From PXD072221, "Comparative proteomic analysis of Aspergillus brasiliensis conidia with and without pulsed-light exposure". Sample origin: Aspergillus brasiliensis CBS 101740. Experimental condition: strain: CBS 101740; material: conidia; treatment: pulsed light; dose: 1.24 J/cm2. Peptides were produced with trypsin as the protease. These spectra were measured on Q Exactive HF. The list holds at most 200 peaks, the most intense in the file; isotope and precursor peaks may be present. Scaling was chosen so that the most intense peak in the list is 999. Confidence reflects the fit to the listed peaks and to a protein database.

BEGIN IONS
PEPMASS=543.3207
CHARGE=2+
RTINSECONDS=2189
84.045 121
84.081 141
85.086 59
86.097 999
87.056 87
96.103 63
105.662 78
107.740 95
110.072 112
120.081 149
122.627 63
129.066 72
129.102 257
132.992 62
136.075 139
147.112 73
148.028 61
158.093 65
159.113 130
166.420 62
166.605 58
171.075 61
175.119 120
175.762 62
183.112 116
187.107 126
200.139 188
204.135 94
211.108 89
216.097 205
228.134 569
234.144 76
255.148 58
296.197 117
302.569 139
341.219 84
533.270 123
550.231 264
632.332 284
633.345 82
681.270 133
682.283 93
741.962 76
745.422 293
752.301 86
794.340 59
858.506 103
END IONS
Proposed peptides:
* LNILVNNASK	confident
PTMs: none | Formula: C47H84N14O15 | Precursor error: +2.6 ppm | Intensity explained: 51% | From protein: Oxidoreductase (ASPBRDRAFT_176417, A0A1L9UMG6) | Protein positions: 135-144 | Organism: Aspergillus brasiliensis | Measured neutral mass: 1084.627 Da
Explained peaks: Imm-K-NH3 at 84.08; Imm-L/I at 86.10; Imm-N at 87.06; y1-H2O at 129.10; y1 at 147.11; a2 at 200.14; b2-NH3 at 211.11; b2 at 228.13; y2 at 234.14; b3 at 341.22; y5 at 533.27; y6 at 632.33; y7 at 745.42; y8 at 858.51